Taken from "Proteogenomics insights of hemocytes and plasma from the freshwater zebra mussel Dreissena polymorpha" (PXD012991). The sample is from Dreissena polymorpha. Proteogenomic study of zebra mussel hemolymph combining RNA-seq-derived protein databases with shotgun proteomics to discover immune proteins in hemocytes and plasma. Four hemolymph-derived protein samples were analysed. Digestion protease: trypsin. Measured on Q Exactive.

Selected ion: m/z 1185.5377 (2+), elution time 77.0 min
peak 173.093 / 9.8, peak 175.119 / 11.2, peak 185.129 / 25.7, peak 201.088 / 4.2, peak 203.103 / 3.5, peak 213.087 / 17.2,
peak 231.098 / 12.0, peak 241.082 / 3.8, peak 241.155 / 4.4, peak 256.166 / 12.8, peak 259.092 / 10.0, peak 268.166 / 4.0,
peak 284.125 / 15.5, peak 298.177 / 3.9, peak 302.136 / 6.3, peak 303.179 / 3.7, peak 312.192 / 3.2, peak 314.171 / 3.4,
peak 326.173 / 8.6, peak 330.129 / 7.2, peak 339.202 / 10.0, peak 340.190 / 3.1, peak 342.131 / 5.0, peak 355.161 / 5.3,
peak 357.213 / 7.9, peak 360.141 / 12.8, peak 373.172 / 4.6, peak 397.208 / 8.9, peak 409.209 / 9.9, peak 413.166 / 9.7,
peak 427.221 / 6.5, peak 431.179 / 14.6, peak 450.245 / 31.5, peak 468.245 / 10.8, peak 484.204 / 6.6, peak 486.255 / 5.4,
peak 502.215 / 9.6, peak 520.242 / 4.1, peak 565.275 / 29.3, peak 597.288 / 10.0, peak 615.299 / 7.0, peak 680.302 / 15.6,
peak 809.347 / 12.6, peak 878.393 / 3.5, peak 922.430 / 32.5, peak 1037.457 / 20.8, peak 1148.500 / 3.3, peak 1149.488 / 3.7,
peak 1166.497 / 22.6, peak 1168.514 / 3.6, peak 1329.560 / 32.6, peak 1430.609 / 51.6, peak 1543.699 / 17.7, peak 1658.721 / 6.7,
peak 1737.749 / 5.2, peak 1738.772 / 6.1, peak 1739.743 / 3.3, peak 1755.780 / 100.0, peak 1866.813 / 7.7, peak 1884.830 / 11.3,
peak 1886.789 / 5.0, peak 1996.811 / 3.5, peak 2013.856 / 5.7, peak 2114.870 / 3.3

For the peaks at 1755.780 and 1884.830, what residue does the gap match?
The residue mass of glutamate (E) is 129.043, which matches the gap of 129.050.

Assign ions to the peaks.
175.119 y1 +R, 303.179 y2 +Q, 450.245 y3 +F, 565.275 y4 +D, 680.302 y5 +D, 809.347 y6 +E, 922.430 y7 +L, 1037.457 y8 +D, 1166.497 y9 +E, 1329.560 y10 +Y, 1430.609 y11 +T, 1543.699 y12 +I, 1658.721 y13 +D, 1755.780 y14 +P, 878.393 y14 2+, 1884.830 y15 +E, 2013.856 y16 +E, 185.129 b2 +AI, 256.166 b3 +A, 357.213 b4 +T, 486.255 b5 +E, 615.299 b6 +E, 1148.500 y9-H2O, 1737.749 y14-H2O, 1866.813 y15-H2O, 1996.811 y16-NH3, 339.202 b4-H2O, 468.245 b5-H2O, 597.288 b6-H2O, 173.093 internal AT, 203.103 internal TE-CO, 213.087 internal PD, 231.098 internal TE, 241.082 internal EE-H2O, 259.092 internal EE, 284.125 internal ATE-H2O, 302.136 internal ATE, 326.173 internal PDI, 342.131 internal EPD, 360.141 internal TEE, 427.221 internal PDIT, 431.179 internal ATEE

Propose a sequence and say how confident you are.
1) AIATEEPDITYEDLEDDFQR (99%)